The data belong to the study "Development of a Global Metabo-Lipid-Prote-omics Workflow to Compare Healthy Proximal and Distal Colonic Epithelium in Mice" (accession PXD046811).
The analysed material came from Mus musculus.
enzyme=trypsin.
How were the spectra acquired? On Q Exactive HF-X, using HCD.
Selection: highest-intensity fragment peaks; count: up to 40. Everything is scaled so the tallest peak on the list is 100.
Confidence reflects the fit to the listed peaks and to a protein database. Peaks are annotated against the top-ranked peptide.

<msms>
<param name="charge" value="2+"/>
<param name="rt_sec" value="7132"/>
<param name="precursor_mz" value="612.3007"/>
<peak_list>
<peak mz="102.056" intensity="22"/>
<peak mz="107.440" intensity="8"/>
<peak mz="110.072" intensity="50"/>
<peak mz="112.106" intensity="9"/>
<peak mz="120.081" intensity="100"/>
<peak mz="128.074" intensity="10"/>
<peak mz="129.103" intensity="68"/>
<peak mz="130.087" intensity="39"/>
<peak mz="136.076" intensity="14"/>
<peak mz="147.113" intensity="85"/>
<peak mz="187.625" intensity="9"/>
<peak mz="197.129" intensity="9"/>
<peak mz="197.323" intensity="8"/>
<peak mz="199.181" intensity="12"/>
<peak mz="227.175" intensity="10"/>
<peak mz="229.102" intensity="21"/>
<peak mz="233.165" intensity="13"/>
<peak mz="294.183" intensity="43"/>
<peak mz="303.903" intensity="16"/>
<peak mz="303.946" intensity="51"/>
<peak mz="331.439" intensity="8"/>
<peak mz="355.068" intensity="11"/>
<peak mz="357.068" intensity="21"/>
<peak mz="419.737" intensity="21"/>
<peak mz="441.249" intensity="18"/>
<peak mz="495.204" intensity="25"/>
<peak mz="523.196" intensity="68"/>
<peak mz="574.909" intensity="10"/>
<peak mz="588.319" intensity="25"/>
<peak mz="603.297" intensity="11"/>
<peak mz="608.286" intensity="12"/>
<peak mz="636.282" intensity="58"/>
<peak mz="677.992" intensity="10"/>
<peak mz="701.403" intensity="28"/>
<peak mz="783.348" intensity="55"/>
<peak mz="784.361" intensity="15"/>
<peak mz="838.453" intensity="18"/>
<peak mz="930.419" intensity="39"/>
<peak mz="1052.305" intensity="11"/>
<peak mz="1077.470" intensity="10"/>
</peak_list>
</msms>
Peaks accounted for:
* 147.113 = y1
* 294.183 = y2
* 441.249 = y3
* 588.319 = y4
* 701.403 = y5
* 838.453 = y6
* 419.737 = y6(2+)
* 523.196 = b4
* 636.282 = b5
* 783.348 = b6
* 930.419 = b7
* 1077.470 = b8
* 129.103 = y1-H2O
* 130.087 = y1-NH3
* 229.102 = a2
* 495.204 = a4
* 608.286 = a5
* 603.297 = precursor-H2O(2+)
* 102.056 = immonium E
* 110.072 = immonium H
* 120.081 = immonium F
Possible peptides:
1. C[Pyro-carbamidomethyl]LEHLFFFK, probability 70%